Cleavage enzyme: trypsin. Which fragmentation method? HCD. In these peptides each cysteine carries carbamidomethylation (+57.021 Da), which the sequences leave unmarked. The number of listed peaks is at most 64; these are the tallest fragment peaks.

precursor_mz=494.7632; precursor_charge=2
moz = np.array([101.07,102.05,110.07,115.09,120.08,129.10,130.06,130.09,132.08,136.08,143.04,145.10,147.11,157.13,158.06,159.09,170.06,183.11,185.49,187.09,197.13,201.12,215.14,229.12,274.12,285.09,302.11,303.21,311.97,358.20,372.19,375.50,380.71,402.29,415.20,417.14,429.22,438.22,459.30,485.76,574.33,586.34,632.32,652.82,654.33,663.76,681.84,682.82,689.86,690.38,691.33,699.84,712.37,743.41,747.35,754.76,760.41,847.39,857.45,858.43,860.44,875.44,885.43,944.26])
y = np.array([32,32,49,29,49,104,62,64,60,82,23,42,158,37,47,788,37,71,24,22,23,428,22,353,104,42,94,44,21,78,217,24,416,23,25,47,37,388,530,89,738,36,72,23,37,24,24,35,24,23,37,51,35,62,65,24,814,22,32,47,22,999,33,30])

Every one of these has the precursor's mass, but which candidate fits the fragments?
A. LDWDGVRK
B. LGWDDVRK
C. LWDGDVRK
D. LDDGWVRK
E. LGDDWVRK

A; LDWDGVRK.

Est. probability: 99%
Ions assigned: y1-18 (129.10), y1-17 (130.09), y1 (147.11), imm W (159.09), a2 (201.12), b2 (229.12), internal DW-28 (274.12), internal DW (302.11), y2 (303.21), y6-17^2+ (372.19), y6^2+ (380.71), y3 (402.29), b3 (415.20), internal DWD (417.14), y7-18^2+ (429.22), y7^2+ (438.22), y4 (459.30), prec-18^2+ (485.76), y5 (574.33), y6 (760.41), y7 (875.44)